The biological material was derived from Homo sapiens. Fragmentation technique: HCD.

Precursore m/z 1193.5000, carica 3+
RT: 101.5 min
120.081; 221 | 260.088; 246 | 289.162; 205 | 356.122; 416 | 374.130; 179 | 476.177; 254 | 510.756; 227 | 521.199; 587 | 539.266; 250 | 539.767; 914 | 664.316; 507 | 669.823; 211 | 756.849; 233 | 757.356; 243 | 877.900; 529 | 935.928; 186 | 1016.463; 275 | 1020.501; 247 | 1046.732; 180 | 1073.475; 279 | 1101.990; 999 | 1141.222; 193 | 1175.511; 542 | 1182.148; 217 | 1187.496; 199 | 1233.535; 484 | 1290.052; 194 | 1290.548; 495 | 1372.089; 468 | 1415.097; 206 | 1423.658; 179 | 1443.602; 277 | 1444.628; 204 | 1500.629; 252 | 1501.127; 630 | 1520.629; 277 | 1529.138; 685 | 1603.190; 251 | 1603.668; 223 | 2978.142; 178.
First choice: DGSNFGGGGSYNDFGNYNNQSSNFGPMKGGNFGGR with an M+1 precursor
P(correct): 0.85
Calculated mass: 3576.4774 Da; Bond coverage: 18 of 34; Species: Homo sapiens; Measured neutral mass: 3577.478 Da (M+1 peak); Order not shown by the fragments: D1-S3, S10-Y11, N12-D13, Y17-N18, N19-Q20, N23-F24, P26-K28, G29-F32, G33-R35
Assigned peaks: 1101.990 y21++, 539.767 y11++ M+1, 1529.138 y30++, 1501.127 y29++ M+1, 521.199 b5+, 1175.511 y22++, 877.900 y17++, 664.316 y7+, 1290.548 y24++ M+1, 356.122 b4-H2O+, 1073.475 y20++, 1520.629 y30-NH3++, 1443.602 y27++, 1016.463 y19++, 1500.629 y29++, 539.266 y11++, 1020.501 y10+, 260.088 b3+, 757.356 y15++ M+1, 756.849 y15++, 510.756 y10++, 120.081 imm(F), 669.823 y13++, 1415.097 y26++, 289.162 y3+, 1187.496 p-NH3+++, 1290.052 y24++, 374.130 b4+